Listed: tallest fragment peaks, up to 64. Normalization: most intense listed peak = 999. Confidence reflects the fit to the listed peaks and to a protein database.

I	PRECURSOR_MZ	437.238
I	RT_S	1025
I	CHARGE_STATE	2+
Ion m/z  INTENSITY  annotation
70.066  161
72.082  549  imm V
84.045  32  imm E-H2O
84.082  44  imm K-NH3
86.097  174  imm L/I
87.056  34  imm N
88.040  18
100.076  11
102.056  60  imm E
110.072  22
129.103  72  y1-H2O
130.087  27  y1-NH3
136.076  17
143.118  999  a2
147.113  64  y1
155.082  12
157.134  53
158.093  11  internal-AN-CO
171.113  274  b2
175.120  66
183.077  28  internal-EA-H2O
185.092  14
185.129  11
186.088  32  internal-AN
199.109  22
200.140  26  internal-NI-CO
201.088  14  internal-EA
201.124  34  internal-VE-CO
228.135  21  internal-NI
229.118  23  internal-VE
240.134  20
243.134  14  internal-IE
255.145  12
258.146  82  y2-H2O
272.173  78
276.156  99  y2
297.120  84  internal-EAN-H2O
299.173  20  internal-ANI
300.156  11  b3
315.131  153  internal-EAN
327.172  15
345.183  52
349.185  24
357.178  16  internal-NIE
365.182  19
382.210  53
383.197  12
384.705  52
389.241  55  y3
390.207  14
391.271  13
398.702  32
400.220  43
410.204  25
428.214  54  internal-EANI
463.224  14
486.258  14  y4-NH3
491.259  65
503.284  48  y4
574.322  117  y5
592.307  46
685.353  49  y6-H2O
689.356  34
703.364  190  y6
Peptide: AVEANIEK 99%
Modifications: none | Formula: C37H64N10O14 | Calculated monoisotopic mass: 872.4603 Da | Intensity explained: 77% | Backbone bonds with an ion: 6 of 7 | Organism: Gibberella zeae | Residues whose order the peaks leave open: A1-V2

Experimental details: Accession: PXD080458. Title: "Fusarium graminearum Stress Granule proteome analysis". Species: Fusarium graminearum. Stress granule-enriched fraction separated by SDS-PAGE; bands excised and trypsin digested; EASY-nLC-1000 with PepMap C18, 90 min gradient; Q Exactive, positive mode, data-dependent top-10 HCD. Recorded for this sample: extract: stress granule-enriched fraction. Proteolytic enzyme: trypsin. The spectra were recorded on Q Exactive.